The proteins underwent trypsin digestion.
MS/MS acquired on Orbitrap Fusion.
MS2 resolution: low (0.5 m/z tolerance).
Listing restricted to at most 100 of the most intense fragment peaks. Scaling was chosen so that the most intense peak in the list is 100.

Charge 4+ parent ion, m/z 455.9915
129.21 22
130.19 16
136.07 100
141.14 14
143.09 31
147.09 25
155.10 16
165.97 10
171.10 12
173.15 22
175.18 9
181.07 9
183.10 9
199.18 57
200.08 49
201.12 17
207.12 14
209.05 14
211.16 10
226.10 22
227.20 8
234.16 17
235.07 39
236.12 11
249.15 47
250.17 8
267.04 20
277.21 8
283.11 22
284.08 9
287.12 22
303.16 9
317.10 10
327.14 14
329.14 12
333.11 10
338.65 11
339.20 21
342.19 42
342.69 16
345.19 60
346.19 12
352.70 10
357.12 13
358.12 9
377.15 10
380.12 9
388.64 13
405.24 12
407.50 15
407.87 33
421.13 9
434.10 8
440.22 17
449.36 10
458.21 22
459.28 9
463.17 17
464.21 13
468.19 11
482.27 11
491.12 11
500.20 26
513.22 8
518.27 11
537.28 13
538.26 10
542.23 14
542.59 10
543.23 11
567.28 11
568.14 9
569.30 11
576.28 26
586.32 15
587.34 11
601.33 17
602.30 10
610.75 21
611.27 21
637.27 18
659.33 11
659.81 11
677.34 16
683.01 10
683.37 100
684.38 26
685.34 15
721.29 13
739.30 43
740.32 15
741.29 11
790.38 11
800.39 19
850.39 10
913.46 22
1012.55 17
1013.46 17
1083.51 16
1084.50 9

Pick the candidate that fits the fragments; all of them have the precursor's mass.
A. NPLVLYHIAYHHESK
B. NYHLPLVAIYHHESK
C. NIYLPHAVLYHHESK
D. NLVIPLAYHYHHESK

(C)
Matched b and y ions stand at 10 for A, 12 for B, 19 for C and 13 for D.

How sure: 99%
Peak annotations: 136.07 is Imm-Y; 147.09 is y1; 234.16 is y2; 345.19 is y3-H2O; 405.24 is b7++; 407.87 is y10+++; 500.20 is y4; 542.23 is y9++; 601.33 is b5; 610.75 is y10++; 637.27 is y5; 659.33 is y11++; 800.39 is y6; 913.46 is y7; 1012.55 is y8; 1083.51 is y9; 1084.50 is y9 13C